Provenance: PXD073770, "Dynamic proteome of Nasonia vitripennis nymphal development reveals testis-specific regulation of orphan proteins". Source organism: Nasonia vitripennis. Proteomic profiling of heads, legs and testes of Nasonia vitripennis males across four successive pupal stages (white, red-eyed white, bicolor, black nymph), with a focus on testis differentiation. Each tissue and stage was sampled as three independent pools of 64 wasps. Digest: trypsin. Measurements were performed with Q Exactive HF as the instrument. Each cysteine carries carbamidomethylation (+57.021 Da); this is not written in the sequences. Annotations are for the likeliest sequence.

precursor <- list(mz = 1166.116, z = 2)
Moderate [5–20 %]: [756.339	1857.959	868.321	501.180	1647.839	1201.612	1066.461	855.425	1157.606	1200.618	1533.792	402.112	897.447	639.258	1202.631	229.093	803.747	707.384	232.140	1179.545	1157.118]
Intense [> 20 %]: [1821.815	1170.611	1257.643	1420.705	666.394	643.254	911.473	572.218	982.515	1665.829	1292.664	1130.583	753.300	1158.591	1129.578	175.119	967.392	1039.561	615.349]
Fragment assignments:
175.12  y1 +R
1292.66  y12
1665.83  y15 +MLE
666.39  b6
1039.56  b9 +MLE
1157.61  p-NH3 2+
Call: ARPLLDMLEPSPYAPISAFSR
Confidence: 0.60